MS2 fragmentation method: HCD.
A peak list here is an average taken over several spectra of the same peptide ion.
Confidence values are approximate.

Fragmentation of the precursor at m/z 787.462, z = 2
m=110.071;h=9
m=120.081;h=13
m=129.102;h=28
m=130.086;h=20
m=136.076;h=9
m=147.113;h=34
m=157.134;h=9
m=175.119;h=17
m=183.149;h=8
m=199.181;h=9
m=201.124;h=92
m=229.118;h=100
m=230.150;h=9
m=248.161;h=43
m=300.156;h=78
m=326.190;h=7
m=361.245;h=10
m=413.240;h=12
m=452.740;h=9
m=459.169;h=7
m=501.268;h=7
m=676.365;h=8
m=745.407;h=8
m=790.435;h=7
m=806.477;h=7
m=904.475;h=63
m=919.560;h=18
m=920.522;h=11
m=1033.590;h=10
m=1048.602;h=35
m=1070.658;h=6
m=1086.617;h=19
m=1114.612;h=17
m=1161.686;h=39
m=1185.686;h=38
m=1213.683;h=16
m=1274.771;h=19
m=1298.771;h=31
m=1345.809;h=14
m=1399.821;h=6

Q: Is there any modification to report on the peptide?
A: Yes, it bears a sodium ion in place of a proton on E6.

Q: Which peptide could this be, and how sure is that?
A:
  DLALIEINPLVITK + a sodium ion in place of a proton (+21.982 Da) (site open): 0.99

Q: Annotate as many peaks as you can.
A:
  147.11 y1
  248.16 y2
  361.25 y3
  1048.60 y9
  1161.69 y10
  1274.77 y11
  1345.81 y12
  229.12 b2
  300.16 b3
  413.24 b4
  790.44 b7
  904.48 b8
  1114.61 b10
  1213.68 b11
  129.10 y1-H2O
  130.09 y1-NH3
  230.15 y2-H2O
  201.12 a2
  1086.62 a10
  1185.69 a11